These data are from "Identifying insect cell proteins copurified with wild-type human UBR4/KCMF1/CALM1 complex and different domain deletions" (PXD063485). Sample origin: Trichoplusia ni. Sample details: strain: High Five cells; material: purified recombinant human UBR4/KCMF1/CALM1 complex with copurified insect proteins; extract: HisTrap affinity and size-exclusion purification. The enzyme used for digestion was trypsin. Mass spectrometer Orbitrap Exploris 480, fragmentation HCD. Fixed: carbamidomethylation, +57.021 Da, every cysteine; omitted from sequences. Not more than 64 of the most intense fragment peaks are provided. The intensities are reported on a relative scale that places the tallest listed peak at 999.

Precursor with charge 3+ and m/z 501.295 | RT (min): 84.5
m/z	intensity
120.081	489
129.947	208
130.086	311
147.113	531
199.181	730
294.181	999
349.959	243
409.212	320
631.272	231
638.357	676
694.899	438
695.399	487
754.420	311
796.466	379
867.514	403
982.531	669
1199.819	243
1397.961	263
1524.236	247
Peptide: IILRGENALLDFK
Conf.: 99%
PTMs: none | Calculated mass: 1500.8664 Da | Matched intensity: 70% | Bond coverage: 7 of 12 | Observed mass: 1500.863 Da | Order not fixed by the main ion series: L3-N7
Marked peaks: 147.113 [y1]; 294.181 [y2]; 409.212 [y3]; 638.357 [y11++]; 694.899 [y12++]; 796.466 [b7]; 867.514 [b8]; 130.086 [y1-NH3]; 199.181 [a2]; 120.081 [imm F]; 695.399 [y12++ iso1]